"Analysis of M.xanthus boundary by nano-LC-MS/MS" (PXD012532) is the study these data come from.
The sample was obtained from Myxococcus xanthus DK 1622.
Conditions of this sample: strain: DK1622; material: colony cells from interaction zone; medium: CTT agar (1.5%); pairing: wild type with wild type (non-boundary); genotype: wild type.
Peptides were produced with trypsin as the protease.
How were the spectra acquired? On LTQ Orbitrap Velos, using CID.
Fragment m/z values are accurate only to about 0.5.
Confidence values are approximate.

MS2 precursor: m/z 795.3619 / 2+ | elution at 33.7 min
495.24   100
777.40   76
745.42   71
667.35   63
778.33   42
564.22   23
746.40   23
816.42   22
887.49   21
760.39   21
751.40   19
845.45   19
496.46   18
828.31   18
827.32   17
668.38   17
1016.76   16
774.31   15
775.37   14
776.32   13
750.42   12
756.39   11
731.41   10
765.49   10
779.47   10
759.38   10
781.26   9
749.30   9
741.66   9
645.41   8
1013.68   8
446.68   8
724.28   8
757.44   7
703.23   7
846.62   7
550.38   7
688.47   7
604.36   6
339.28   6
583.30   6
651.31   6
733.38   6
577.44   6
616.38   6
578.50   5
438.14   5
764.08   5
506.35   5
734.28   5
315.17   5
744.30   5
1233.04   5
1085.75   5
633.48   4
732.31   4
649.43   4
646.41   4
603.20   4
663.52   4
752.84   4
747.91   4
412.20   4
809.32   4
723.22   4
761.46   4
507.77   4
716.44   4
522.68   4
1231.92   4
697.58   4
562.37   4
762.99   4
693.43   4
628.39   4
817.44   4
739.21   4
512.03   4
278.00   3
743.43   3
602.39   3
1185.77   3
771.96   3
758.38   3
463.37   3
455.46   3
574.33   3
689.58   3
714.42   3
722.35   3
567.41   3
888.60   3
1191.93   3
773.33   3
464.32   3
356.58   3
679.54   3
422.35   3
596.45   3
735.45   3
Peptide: GATESQEAAPAATEEK, 0.99
Molecular formula: C64H104N18O29
Monoisotopic mass: 1588.7217 Da
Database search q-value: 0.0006
Ion assignments:
* 506.35 = y4
* 574.33 = b6
* 577.44 = y5
* 731.41 = y14(2+)
* 745.42 = y7
* 746.40 = y7 isotope
* 756.39 = b8-18
* 774.31 = b8
* 816.42 = y8
* 827.32 = b9-18
* 828.31 = b9-17
* 845.45 = b9
* 846.62 = b9 isotope
* 887.49 = y9
* 888.60 = y9 isotope